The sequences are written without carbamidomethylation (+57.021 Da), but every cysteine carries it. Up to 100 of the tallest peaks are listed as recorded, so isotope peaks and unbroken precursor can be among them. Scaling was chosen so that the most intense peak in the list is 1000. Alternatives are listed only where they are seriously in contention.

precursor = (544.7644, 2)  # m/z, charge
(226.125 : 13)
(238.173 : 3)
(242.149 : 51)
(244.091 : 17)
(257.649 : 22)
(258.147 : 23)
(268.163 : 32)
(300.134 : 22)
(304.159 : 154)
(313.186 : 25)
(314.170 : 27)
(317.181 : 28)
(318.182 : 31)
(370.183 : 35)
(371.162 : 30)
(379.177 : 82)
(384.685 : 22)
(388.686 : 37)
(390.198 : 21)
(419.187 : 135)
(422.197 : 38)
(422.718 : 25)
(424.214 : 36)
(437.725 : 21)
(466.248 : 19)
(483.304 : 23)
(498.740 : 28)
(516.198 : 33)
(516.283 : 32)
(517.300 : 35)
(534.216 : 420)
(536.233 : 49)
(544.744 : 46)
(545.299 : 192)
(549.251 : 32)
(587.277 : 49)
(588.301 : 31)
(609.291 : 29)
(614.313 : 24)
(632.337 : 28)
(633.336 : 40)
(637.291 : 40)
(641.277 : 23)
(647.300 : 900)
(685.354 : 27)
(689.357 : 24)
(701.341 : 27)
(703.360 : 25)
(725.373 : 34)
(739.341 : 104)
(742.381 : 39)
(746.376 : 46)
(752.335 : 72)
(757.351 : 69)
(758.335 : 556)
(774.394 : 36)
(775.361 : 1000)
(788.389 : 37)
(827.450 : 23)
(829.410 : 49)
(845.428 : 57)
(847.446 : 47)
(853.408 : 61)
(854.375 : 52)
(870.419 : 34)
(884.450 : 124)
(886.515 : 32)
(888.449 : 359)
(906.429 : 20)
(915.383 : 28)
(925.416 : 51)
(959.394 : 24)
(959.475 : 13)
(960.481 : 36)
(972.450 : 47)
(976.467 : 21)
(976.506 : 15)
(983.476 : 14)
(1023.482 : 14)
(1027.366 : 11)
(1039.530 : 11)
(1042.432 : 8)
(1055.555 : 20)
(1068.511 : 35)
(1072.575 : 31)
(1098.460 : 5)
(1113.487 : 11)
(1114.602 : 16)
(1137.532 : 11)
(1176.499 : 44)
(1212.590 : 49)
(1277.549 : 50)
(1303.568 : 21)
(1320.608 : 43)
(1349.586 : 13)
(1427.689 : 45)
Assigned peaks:
ion	m/z
y2+ +ER	304.159
y3+ +D	419.187
y4+ +D	534.216
y5+ +L	647.300
y6+ +Q	775.361
y7+ +I	888.449
y8+ +A	959.475
b3+ +EAI	314.170
y4-H2O+	516.198
y6-H2O+	757.351
y6-NH3+	758.335
y6-H2O++	379.177
y7-H2O+	870.419
b4-H2O+	424.214
internal IQ	242.149
internal AIQ	313.186
Sequence: EAIQLDDER
Match confidence: confident
Formula: C44H73N13O19 | Precursor error: -0.3 ppm | Bonds covered: 7 of 8 | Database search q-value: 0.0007 | Protein match: Collagen alpha-2(VI) chain (COL6A2, P12110) | Organism: Homo sapiens | Cleavage: one end was not made by the enzyme

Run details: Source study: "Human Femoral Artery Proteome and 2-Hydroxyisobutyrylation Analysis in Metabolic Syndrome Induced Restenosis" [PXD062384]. The sample derives from Homo sapiens. The proteins had been digested by trypsin. These spectra were measured on timsTOF Pro. Note that fragments of known charge are reported as if singly charged.